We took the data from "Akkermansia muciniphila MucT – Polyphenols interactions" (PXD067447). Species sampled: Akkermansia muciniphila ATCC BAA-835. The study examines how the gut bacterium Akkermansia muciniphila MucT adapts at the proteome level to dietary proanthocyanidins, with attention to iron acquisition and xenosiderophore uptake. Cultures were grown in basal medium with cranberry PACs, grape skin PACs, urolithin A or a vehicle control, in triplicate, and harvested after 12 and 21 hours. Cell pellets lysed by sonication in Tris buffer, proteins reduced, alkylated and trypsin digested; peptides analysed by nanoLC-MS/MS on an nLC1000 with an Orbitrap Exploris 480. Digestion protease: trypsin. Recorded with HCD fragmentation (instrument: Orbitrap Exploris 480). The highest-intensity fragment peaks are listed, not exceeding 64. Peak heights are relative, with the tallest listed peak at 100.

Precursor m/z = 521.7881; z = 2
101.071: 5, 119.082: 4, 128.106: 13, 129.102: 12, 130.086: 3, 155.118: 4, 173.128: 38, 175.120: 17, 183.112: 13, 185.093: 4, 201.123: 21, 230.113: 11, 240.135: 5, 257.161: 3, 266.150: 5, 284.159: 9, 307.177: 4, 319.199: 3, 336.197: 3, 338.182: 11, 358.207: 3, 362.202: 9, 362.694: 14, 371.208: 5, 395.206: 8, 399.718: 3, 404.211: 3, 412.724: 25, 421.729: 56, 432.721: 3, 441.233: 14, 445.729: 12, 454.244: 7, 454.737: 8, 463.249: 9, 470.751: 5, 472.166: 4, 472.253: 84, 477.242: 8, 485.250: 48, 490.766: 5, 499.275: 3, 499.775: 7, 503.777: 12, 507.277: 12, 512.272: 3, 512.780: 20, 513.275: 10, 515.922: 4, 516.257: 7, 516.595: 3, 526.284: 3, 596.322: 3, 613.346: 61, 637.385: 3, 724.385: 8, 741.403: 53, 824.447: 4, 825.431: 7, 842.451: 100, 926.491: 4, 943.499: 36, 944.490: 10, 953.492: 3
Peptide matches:
#1 VTTQKFYR	very high
Theoretical neutral mass: 1041.5607 Da
Error: +0.9 ppm
Bonds covered: 7 of 7
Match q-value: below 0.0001
Order taken from the database: none
Marked peaks:
101.07: imm(Q)
173.13: a(2)
175.12: y(1)
183.11: b(2)-18
201.12: b(2)
230.11: int(TQ)
257.16: int(QK)
284.16: b(3)-18
307.18: y(4)^2
338.18: y(2)
358.21: int(TQK)
362.69: y(5)-17^2
371.21: y(5)^2
412.72: y(6)-18^2
421.73: y(6)^2
463.25: y(7)-18^2
472.25: y(7)^2
485.25: y(3)
512.78: p-18^2
513.28: p-17^2
596.32: y(4)-17
613.35: y(4)
741.40: y(5)
824.45: y(6)-18
825.43: y(6)-17
842.45: y(6)
943.50: y(7)